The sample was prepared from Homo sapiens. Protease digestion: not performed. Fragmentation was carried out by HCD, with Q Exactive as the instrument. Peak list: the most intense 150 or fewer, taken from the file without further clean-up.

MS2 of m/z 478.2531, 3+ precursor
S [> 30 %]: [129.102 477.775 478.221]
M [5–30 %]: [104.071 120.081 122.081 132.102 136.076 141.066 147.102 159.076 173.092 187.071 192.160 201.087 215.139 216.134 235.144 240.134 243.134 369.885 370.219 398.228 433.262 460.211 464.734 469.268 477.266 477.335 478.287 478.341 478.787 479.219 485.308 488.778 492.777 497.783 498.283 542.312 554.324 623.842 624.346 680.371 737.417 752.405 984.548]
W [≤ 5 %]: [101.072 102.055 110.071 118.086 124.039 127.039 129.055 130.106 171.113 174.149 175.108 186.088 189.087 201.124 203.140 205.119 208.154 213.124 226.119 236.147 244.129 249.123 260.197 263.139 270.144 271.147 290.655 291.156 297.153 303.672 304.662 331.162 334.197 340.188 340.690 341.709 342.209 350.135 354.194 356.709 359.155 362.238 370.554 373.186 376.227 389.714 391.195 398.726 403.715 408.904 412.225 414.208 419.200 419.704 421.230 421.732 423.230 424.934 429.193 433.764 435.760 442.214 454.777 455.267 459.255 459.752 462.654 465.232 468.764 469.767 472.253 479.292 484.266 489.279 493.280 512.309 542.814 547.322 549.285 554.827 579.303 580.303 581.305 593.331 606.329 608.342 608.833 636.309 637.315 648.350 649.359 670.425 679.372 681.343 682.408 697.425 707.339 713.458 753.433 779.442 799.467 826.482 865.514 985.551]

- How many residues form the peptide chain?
  13 residues in total.

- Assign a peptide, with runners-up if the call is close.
  GEYVGQEGKPQKL (0.99)

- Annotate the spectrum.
  Imm-Q 101.072; Imm-E 102.055; y1 132.102; Imm-Y 136.076; a2 159.076; b2 187.071; y2 260.197; b3 350.135; precursor-H2O 3+ 472.253; y9-NH3 2+ 484.266; y4 485.308; y9 2+ 492.777; y9 2+ 13C 493.280; y10 2+ 542.312; y10 2+ 13C 542.814; y11 2+ 623.842; y11 2+ 13C 624.346; y6 670.425; y7 799.467; y9 984.548; y9 13C 985.551

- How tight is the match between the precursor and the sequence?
  +1.2 ppm, based on a calculated m/z of 478.2525.

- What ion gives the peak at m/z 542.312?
  The annotation at m/z 542.312 is y10 2+, which stands for the last 10 residues (VGQEGKPQKL), charge 2+.